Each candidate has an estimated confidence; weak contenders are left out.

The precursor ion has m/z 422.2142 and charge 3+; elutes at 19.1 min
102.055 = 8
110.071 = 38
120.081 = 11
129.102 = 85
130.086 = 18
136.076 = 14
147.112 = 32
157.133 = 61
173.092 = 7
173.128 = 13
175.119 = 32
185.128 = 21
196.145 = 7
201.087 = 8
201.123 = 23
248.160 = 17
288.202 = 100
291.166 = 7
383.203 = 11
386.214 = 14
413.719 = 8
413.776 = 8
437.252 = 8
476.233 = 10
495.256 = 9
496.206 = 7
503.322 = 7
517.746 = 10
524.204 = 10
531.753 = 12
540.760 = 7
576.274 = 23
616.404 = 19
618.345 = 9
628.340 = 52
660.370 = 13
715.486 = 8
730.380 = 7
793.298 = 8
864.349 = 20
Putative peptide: IAEGEHPQDIR
Probability correct: 99%
Modifications: none
Chemical formula: C53H85N17O19
Mass error: +0.0 ppm
Bonds covered: 7 of 10
Species: Nasonia vitripennis
Measured neutral mass: 1263.621 Da
Stretches of unproven order: G4-E5, P7-D9
What each peak is:
102.055 = 8 = immonium E
110.071 = 38 = immonium H
120.081 = 11 = none
129.102 = 85 = none
130.086 = 18 = none
136.076 = 14 = none
147.112 = 32 = none
157.133 = 61 = a2
173.092 = 7 = internal AE-28
173.128 = 13 = none
175.119 = 32 = y1
185.128 = 21 = b2
196.145 = 7 = none
201.087 = 8 = internal AE
201.123 = 23 = none
248.160 = 17 = none
288.202 = 100 = y2
291.166 = 7 = none
383.203 = 11 = y6(2+)
386.214 = 14 = none
413.719 = 8 = none
413.776 = 8 = none
437.252 = 8 = none
476.233 = 10 = y8(2+)
495.256 = 9 = none
496.206 = 7 = none
503.322 = 7 = none
517.746 = 10 = none
524.204 = 10 = none
531.753 = 12 = y9-18(2+)
540.760 = 7 = y9(2+)
576.274 = 23 = y10(2+)
616.404 = 19 = none
618.345 = 9 = none
628.340 = 52 = y5
660.370 = 13 = none
715.486 = 8 = none
730.380 = 7 = none
793.298 = 8 = none
864.349 = 20 = none

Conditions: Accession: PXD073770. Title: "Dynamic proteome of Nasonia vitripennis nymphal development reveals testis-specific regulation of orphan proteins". Source species: Nasonia vitripennis. Cleaved with trypsin. Acquired on Q Exactive HF.